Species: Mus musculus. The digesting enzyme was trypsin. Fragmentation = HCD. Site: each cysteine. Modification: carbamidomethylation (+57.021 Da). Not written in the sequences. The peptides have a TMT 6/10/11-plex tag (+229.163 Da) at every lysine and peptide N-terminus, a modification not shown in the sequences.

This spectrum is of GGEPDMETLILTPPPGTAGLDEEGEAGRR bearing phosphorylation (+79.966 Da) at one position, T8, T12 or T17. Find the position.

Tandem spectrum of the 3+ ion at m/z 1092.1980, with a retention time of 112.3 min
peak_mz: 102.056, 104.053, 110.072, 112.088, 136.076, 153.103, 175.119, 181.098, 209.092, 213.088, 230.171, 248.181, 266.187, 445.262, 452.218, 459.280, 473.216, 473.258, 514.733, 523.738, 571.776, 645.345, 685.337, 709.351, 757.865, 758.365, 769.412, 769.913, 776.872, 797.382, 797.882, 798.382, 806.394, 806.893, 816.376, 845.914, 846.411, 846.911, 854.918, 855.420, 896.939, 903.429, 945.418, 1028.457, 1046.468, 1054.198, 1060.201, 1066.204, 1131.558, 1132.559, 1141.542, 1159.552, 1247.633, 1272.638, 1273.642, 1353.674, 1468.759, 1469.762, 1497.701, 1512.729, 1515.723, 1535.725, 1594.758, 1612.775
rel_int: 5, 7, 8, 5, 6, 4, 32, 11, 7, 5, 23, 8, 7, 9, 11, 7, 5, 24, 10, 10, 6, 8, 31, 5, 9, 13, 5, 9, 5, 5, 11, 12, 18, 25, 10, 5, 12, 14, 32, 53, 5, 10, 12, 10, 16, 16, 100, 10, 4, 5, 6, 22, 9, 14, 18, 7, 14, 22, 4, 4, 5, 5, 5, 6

T12 carries the modification: GGEPDMETLILT(+79.97)PPPGTAGLDEEGEAGRR. The site that agrees with b8 at 1046.468, b9 at 1159.552 and b10 at 1272.638 is T12 and not T8. y15 2+ at 757.865, y16 2+ at 806.394 and y17 2+ at 854.918 can be explained by T12 but not by T17.

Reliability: 0.99
Peak labels:
855.420	y17 2+ M+1
854.918	y17 2+
175.119	y1
685.337	b5
806.893	y16 2+ M+1
473.258	b3
230.171	tag ion
1469.762	b12-H3PO4 M+1
1159.552	b9
1273.642	b10 M+1
806.394	y16 2+
1046.468	b8
1468.759	b12-H3PO4
846.911	y17-NH3 2+ M+1
1272.638	b10
758.365	y15 2+ M+1
798.382	y16-NH3 2+ M+1
945.418	b7
846.411	y17-NH3 2+
797.882	y16-NH3 2+
452.218	y8 2+
1028.457	b8-H2O
816.376	b6
903.429	y8
445.262	a3
757.865	y15 2+
645.345	y6
459.280	y4
104.053	imm. M
1141.542	b9-H2O
213.088	int(PD)
1132.559	a9 M+1
797.382	y16-H2O 2+
1594.758	y16-NH3
102.056	imm. E
845.914	y17-H2O 2+
112.088	imm. R-NH3
1497.701	y15-NH3
1131.558	a9